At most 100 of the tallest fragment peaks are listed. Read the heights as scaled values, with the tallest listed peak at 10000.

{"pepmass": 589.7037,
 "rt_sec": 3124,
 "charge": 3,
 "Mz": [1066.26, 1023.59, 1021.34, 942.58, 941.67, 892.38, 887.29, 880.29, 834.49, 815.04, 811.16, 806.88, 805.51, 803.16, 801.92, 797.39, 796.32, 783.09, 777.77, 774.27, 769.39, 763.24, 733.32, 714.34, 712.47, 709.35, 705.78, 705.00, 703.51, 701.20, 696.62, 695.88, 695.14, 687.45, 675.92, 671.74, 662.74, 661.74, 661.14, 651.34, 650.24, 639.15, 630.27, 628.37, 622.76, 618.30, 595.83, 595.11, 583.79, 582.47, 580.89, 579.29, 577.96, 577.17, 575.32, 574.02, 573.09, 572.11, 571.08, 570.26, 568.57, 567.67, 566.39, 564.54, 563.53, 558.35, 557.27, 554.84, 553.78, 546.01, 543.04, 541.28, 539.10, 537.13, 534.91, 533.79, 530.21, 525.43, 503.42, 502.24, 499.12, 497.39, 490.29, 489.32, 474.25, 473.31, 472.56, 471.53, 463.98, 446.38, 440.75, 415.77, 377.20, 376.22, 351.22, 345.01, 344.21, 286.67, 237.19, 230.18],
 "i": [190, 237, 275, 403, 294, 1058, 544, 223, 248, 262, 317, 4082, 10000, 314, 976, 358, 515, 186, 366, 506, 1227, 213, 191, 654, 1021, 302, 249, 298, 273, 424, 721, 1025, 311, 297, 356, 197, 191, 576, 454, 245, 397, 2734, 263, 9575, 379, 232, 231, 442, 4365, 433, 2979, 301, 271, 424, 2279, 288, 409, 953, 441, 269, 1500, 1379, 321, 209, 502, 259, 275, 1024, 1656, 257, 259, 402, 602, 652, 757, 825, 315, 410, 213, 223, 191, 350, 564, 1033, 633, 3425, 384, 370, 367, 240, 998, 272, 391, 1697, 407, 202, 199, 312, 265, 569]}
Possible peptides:
- [TMT6plex]-NTSELLFK[TMT6plex]K[TMT6plex] (0.90)
Modifications: a TMT 6/10/11-plex tag on the N-terminus, a TMT 6/10/11-plex tag on K8 and a TMT 6/10/11-plex tag on K9
Calculated mass: 1766.0911 Da
Precursor error: -1.0 ppm
Backbone bonds with an ion: 4 of 8
Precursor neutral mass: 1766.089 Da
Order not fixed by the main ion series: T2-E4, F7-K8
What each peak is: 344.21 -> b(1)+; 376.22 -> y(1)+; 377.20 -> y(1)+ M+1; 440.75 -> y(3)++; 553.78 -> y(5)++; 583.79 -> parent-H2O+++; 712.47 -> y(8)++

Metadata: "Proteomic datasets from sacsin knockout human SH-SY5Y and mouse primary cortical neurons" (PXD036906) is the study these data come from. This one is from Mus musculus. Digestion of the proteins employed trypsin. Fragmentation: CID. Fragments were measured at unit resolution, so match them within 0.5 m/z.